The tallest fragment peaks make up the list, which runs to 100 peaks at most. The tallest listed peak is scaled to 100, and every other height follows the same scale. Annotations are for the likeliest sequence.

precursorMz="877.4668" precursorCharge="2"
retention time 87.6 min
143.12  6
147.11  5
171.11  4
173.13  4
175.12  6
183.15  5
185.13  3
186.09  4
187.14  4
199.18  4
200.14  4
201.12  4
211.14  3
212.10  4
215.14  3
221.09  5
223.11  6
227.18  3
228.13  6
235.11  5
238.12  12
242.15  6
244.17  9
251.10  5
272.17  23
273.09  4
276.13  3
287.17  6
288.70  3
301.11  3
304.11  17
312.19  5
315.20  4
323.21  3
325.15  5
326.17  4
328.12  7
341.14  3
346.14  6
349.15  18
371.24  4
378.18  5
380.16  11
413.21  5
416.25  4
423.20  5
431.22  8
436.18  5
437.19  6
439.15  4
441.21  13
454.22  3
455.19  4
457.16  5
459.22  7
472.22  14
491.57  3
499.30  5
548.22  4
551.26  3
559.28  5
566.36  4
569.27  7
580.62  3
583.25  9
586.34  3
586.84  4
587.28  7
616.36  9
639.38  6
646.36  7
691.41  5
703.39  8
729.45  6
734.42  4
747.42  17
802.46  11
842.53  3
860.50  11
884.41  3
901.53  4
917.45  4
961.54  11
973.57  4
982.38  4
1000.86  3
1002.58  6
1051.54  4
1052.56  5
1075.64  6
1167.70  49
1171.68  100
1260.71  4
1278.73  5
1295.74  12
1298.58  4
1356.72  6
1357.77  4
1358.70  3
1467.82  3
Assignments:
175.12  y1
235.11  b2
272.17  y2
312.19  PLT internal
349.15  YGQ internal
371.24  y3
380.16  b3-H2O
436.18  SYGQ internal
455.19  b4
499.30  y4
583.25  b5
586.34  y10²⁺
586.84  y10²⁺+i
646.36  y5
747.42  y6
860.50  y7
961.54  y8
1171.68  y10
Peptide call: FSYGQPLTLTFQVPR
Match probability: 99%
Alternatives: none in contention
Elemental formula: C83H124N20O22
Share of listed intensity explained: 34%
Cleavages seen: 11 of 14
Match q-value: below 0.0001
Protein match: Laminin subunit gamma 3 (LAMC3, F1N0T1)
Organism: Bos taurus
Residues the ladder does not order: F1-S2, Y3-G4, P6-L7
Another precursor seems to contribute: GSSGGIQPDLLISLTAPK (2+, m/z 877.49): y1 147.11, y2 244.17, y3 315.20, b5 346.14, y4 416.25, b6 459.22, b7 587.28, y6 616.36, y7 729.45, y8 842.53, y11 1167.70

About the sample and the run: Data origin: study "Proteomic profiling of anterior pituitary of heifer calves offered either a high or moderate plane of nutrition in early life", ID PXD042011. The sample was obtained from Bos taurus. Frozen pituitary tissue was bead-homogenised and the protein extracted, then digested with the PreOmics iST kit. Label-free LC-MS/MS used an M-Class UPLC coupled to a Q Exactive HF-X in random order. Proteins were quantified with MaxQuant. The sample: material: anterior pituitary; treatment: high plane of nutrition; time: 21 weeks of age. The proteins were cleaved with trypsin. Dissociation method: HCD.